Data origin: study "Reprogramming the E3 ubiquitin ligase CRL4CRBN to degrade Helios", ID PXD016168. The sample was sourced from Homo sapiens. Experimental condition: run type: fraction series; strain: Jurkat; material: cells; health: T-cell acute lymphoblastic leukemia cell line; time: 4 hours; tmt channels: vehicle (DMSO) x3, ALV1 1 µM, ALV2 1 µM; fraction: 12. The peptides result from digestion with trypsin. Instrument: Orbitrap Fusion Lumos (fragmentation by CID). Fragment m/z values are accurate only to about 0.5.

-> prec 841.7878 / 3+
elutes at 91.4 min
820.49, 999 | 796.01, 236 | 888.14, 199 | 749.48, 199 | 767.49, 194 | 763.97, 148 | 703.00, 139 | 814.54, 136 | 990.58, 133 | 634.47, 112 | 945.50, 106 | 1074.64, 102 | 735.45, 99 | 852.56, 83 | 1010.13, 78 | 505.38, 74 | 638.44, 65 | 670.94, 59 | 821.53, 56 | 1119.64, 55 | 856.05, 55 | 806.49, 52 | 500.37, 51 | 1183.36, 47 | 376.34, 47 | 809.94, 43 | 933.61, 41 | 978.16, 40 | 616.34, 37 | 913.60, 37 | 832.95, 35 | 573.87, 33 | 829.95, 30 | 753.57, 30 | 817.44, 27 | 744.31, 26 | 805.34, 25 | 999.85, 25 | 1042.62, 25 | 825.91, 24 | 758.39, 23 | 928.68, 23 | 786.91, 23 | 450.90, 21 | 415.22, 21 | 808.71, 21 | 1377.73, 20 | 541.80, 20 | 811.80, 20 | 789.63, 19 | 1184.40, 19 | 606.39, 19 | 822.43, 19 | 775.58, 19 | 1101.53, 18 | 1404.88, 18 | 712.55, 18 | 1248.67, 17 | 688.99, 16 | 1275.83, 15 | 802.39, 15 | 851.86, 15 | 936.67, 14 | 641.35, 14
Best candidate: [TMT6plex]-K[TMT6plex]LEVAM[Oxidation]EEEGLADEEK[TMT6plex] (confident, 99%)
PTMs: a TMT 6/10/11-plex tag on the N-terminus, a TMT 6/10/11-plex tag on K1, oxidation on M6 and a TMT 6/10/11-plex tag on K16 | Calculated mass: 2522.3394 Da | Precursor mass error: +0.9 ppm | Bonds covered: 12 of 15 | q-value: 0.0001 | Protein match: Serine/threonine-protein kinase 38-like (STK38L, Q9Y2H1) | Measured neutral mass: 2522.342 Da | Order not shown by the fragments: K1-V4
Peaks accounted for: 376.34 (y1), 500.37 (b5++), 505.38 (y2), 573.87 (b6++), 634.47 (y3), 638.44 (b7++), 703.00 (b8++), 749.48 (y4), 767.49 (b9++), 796.01 (b10++), 820.49 (y5), 821.53 (y5 13C), 852.56 (b11++), 888.14 (b12++), 928.68 (b4), 933.61 (y6), 945.50 (b13++), 990.58 (y7), 999.85 (b5), 1010.13 (b14++), 1074.64 (b15++), 1119.64 (y8), 1248.67 (y9), 1275.83 (b7), 1377.73 (y10), 1404.88 (b8)